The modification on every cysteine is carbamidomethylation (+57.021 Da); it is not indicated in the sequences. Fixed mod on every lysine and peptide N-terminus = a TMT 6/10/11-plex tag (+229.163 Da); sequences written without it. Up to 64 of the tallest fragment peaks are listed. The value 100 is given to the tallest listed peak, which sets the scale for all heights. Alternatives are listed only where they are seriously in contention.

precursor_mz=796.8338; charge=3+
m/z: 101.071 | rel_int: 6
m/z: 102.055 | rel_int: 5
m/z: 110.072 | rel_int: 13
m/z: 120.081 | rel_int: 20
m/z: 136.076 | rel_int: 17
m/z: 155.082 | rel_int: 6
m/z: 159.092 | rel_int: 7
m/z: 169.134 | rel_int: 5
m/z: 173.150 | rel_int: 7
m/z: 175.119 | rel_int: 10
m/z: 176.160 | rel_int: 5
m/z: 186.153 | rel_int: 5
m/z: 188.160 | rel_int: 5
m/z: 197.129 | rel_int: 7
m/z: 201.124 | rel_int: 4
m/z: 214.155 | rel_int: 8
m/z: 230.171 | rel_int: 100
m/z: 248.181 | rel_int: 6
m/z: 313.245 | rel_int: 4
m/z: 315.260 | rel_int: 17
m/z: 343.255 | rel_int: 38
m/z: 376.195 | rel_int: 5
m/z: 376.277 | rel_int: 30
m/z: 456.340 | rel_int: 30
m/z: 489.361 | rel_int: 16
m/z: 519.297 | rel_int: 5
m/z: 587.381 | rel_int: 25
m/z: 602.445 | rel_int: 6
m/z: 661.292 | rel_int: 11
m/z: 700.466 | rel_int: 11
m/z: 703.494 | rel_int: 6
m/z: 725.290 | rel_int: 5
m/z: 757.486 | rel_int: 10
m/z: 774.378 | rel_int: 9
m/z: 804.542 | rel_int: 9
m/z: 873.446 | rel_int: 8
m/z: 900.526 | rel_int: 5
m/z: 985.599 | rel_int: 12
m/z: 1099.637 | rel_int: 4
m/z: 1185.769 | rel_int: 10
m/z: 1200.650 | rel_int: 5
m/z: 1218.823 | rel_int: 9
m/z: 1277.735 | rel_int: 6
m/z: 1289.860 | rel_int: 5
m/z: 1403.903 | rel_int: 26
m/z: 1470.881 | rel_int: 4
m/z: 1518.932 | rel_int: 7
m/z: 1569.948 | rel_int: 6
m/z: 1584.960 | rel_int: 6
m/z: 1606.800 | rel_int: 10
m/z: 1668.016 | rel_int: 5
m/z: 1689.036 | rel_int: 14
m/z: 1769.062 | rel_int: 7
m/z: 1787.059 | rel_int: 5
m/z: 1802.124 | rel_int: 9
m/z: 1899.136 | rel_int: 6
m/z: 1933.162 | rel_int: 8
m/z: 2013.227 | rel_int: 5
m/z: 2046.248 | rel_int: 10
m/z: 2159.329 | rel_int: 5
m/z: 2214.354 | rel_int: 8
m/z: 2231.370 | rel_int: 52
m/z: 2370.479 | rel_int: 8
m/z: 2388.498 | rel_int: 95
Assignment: LLMLGLDNAGKTTILK
Confidence in the match: 99%
PTMs: only the fixed ones | Molecular formula: C100[13C]12H197N22[15N]3O28S | Theoretical neutral mass: 2387.4794 Da | Explained intensity: 62% | Protein: ADP-ribosylation factor-like protein 2 (ARL2, P36404) | Organism: Homo sapiens | Observed mass: 2387.480 Da
Annotated peaks:
m/z: 101.071 | rel_int: 6 | annotation: ?
m/z: 102.055 | rel_int: 5 | annotation: ?
m/z: 110.072 | rel_int: 13 | annotation: ?
m/z: 120.081 | rel_int: 20 | annotation: ?
m/z: 136.076 | rel_int: 17 | annotation: ?
m/z: 155.082 | rel_int: 6 | annotation: ?
m/z: 159.092 | rel_int: 7 | annotation: ?
m/z: 169.134 | rel_int: 5 | annotation: ?
m/z: 173.150 | rel_int: 7 | annotation: ?
m/z: 175.119 | rel_int: 10 | annotation: ?
m/z: 176.160 | rel_int: 5 | annotation: ?
m/z: 186.153 | rel_int: 5 | annotation: ?
m/z: 188.160 | rel_int: 5 | annotation: ?
m/z: 197.129 | rel_int: 7 | annotation: ?
m/z: 201.124 | rel_int: 4 | annotation: ?
m/z: 214.155 | rel_int: 8 | annotation: ?
m/z: 230.171 | rel_int: 100 | annotation: intact tag
m/z: 248.181 | rel_int: 6 | annotation: ?
m/z: 313.245 | rel_int: 4 | annotation: ?
m/z: 315.260 | rel_int: 17 | annotation: a1
m/z: 343.255 | rel_int: 38 | annotation: b1
m/z: 376.195 | rel_int: 5 | annotation: ?
m/z: 376.277 | rel_int: 30 | annotation: y1
m/z: 456.340 | rel_int: 30 | annotation: b2
m/z: 489.361 | rel_int: 16 | annotation: y2
m/z: 519.297 | rel_int: 5 | annotation: ?
m/z: 587.381 | rel_int: 25 | annotation: b3
m/z: 602.445 | rel_int: 6 | annotation: y3
m/z: 661.292 | rel_int: 11 | annotation: ?
m/z: 700.466 | rel_int: 11 | annotation: b4
m/z: 703.494 | rel_int: 6 | annotation: y4
m/z: 725.290 | rel_int: 5 | annotation: ?
m/z: 757.486 | rel_int: 10 | annotation: b5
m/z: 774.378 | rel_int: 9 | annotation: ?
m/z: 804.542 | rel_int: 9 | annotation: y5
m/z: 873.446 | rel_int: 8 | annotation: ?
m/z: 900.526 | rel_int: 5 | annotation: ?
m/z: 985.599 | rel_int: 12 | annotation: b7
m/z: 1099.637 | rel_int: 4 | annotation: b8
m/z: 1185.769 | rel_int: 10 | annotation: ?
m/z: 1200.650 | rel_int: 5 | annotation: ?
m/z: 1218.823 | rel_int: 9 | annotation: y7
m/z: 1277.735 | rel_int: 6 | annotation: ?
m/z: 1289.860 | rel_int: 5 | annotation: y8
m/z: 1403.903 | rel_int: 26 | annotation: y9
m/z: 1470.881 | rel_int: 4 | annotation: ?
m/z: 1518.932 | rel_int: 7 | annotation: y10
m/z: 1569.948 | rel_int: 6 | annotation: ?
m/z: 1584.960 | rel_int: 6 | annotation: b11
m/z: 1606.800 | rel_int: 10 | annotation: ?
m/z: 1668.016 | rel_int: 5 | annotation: ?
m/z: 1689.036 | rel_int: 14 | annotation: y12
m/z: 1769.062 | rel_int: 7 | annotation: ?
m/z: 1787.059 | rel_int: 5 | annotation: b13
m/z: 1802.124 | rel_int: 9 | annotation: y13
m/z: 1899.136 | rel_int: 6 | annotation: ?
m/z: 1933.162 | rel_int: 8 | annotation: y14
m/z: 2013.227 | rel_int: 5 | annotation: b15
m/z: 2046.248 | rel_int: 10 | annotation: y15
m/z: 2159.329 | rel_int: 5 | annotation: ?
m/z: 2214.354 | rel_int: 8 | annotation: ?
m/z: 2231.370 | rel_int: 52 | annotation: ?
m/z: 2370.479 | rel_int: 8 | annotation: ?
m/z: 2388.498 | rel_int: 95 | annotation: p

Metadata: Source organism: Homo sapiens. Sample details: strain: iPSC line with NKX2-1 GFP and SFTPC tdTomato reporters; material: iPSC-derived alveolar epithelial type 2 cells; genotype: doxycycline-inducible KRAS G12D in AAVS1; extract: whole proteome; tmt mix: doxycycline vs vehicle. enzyme=trypsin. The instrument in this experiment was Q Exactive HF-X. Where isotope peaks gave a fragment's charge, it was converted to its singly charged m/z.